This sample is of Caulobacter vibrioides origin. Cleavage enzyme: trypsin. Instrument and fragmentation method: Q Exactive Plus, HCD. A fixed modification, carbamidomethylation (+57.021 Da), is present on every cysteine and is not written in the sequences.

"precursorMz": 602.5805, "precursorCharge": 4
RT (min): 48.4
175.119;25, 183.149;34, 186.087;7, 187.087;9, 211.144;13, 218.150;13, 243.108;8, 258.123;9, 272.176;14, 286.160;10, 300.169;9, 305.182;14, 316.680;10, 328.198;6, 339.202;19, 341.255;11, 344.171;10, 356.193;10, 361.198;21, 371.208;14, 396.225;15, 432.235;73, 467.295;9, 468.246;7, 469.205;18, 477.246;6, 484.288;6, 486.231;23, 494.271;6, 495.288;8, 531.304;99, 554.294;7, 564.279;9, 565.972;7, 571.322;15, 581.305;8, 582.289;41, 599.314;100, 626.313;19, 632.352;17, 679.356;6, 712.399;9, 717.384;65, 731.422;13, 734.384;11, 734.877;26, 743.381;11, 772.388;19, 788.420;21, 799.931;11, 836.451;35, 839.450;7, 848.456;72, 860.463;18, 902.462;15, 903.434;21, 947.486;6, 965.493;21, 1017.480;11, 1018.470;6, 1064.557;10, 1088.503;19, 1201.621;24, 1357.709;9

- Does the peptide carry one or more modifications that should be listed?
  No.

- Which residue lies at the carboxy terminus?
  That is lysine (K).

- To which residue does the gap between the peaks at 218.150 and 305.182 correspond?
  Gap: 87.032 | Match: serine (S) | Residue mass: 87.032

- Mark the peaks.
  218.15 -> y2; 305.18 -> y3; 468.25 -> y4; 626.31 -> y6; 836.45 -> y8; 965.49 -> y9; 1064.56 -> y10; 1201.62 -> y11; 1357.71 -> y13; 679.36 -> y13^2+; 799.93 -> y15^2+; 848.46 -> y16^2+; 565.97 -> y16^3+; 486.23 -> b5; 599.31 -> b6; 712.40 -> b7; 361.20 -> y7-18^2+; 947.49 -> y9-18; 734.38 -> y14-18^2+; 734.88 -> y14-17^2+; 839.45 -> y16-18^2+; 469.21 -> b5-17; 581.31 -> b6-18; 582.29 -> b6-17; 396.23 -> b8-18^2+; 571.32 -> a6; 183.15 -> internal-IP-28; 186.09 -> internal-AN; 211.14 -> internal-IP; 243.11 -> internal-GAN; 339.20 -> internal-PLQ; 356.19 -> internal-GANL; 632.35 -> internal-PLQGVH

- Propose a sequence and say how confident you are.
  DKGANLIPLQGVHVEPIGTYSAK
Estimated probability: 99%

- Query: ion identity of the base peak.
  At m/z 599.314 the ion is b6, which denotes the first 6 residues (DKGANL), charge 1+.

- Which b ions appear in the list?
  b5, b6 and b7.

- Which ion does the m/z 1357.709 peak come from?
  The annotation at m/z 1357.709 is y13, which stands for the last 13 residues (GVHVEPIGTYSAK), charge 1+.

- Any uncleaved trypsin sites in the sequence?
  Missed after K2; count 1.